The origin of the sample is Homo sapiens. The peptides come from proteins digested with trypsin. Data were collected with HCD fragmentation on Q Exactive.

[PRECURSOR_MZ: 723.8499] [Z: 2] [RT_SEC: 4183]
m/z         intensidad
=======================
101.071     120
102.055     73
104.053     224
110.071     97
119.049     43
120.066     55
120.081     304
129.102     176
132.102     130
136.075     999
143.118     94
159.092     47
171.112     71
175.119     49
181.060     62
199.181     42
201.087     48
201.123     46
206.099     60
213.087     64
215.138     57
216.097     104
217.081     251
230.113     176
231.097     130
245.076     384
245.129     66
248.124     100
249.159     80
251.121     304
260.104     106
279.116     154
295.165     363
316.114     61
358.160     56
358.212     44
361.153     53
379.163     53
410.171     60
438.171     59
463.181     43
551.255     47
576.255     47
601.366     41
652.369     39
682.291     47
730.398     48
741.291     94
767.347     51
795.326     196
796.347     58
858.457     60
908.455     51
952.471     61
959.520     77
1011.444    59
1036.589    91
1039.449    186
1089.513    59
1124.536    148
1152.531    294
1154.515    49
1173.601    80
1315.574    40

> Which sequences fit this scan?
- DELNADHPFIYI 0.99

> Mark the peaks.
mz,ion
136.08,imm(Y)
245.08,b(2)
295.17,y(2)
120.08,imm(F)
1152.53,b(10)
217.08,a(2)
795.33,b(7)
1039.45,b(9)
1124.54,a(10)
132.10,y(1)
110.07,imm(H)
102.06,imm(E)
245.13,int. PF
438.17,int. NADH
358.16,b(3)
358.21,int. PFI
652.37,y(5)

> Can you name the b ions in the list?
b2, b3, b7, b9 and b10.